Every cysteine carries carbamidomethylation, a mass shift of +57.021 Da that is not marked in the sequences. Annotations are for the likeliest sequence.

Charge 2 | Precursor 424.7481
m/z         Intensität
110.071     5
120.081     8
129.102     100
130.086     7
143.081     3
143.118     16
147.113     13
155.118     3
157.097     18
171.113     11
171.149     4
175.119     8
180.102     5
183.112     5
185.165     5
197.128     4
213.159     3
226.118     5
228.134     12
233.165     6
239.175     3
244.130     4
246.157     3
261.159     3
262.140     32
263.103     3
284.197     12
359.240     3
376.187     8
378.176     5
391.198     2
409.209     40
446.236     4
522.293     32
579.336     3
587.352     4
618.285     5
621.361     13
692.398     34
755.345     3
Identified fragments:
  147.113 y1 +K
  262.140 y2 +D
  409.209 y3 +F
  522.293 y4 +I
  621.361 y5 +V
  692.398 y6 +A
  157.097 b2 +GV
  228.134 b3 +A
  587.352 b6 +VIF
  130.086 y1-NH3
  244.130 y2-H2O
  391.198 y3-H2O
  129.102 a2
  143.118 int. VA-CO
  171.113 int. VA
  185.165 int. VI-CO
  213.159 int. VI
  233.165 int. IF-CO
  261.159 int. IF
  263.103 int. FD
  284.197 int. AVI
  376.187 int. IFD
  120.081 imm. F
Possible sequences: {"GVAVIFDK": "99%"}
Elemental formula: C40H65N9O11 | Intensity explained: 84% | Precursor neutral mass: 847.482 Da

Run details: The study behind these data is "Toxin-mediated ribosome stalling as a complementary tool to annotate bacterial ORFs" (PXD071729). Species of origin: Mycobacterium tuberculosis H37Rv. The protease here was trypsin. Spectrometer: Orbitrap Eclipse.